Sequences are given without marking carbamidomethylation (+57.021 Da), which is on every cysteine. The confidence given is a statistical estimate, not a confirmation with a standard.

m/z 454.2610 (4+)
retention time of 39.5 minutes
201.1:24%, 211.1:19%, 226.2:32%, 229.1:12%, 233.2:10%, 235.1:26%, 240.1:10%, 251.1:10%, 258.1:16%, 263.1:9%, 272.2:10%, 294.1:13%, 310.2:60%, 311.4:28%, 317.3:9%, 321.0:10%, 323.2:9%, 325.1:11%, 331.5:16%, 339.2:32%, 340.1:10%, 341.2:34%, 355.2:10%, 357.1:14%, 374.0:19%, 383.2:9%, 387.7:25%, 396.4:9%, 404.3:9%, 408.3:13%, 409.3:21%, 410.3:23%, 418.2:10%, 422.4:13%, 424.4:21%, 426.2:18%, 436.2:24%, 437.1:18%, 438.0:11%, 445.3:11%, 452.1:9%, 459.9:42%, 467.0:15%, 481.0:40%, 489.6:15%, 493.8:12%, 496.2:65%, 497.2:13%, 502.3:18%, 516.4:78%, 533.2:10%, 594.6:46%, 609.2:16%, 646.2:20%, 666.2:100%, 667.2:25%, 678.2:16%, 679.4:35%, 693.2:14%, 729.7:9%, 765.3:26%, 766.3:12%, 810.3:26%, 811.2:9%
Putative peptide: LPKPTGTPWAVGLSVYK - near certain, 99%
Formula: C87H136N20O22 | Precursor error: +0.6 ppm | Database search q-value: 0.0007 | Source protein: Cell wall-binding protein YqgA (yqgA, P54484) | Protein positions: 110-126 | Species: Bacillus subtilis | Residues the ladder does not order: L1-P2, T5-A10, Y16-K17
Fragment assignments:
b2	211.1
y2	310.2
b3	339.2
a4	408.3
y3	409.3
b4	436.2
b9-18^2+	481.0
y4	496.2
y4 isotope	497.2
b10-18^2+	516.4
y5	609.2
y6	666.2
y6 isotope	667.2
y7	765.3
y7 isotope	766.3

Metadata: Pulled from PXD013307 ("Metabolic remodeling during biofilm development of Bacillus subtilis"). Sample from Bacillus subtilis subsp. subtilis NCIB 3610 = ATCC 6051 = DSM 10. Experimental condition: strain: NCIB 3610; material: pellicle biofilm cells; time: 32 h. Proteins were cut into peptides with trypsin. Which fragmentation method? HCD. Low-resolution MS/MS; allow 0.5 m/z on fragment masses.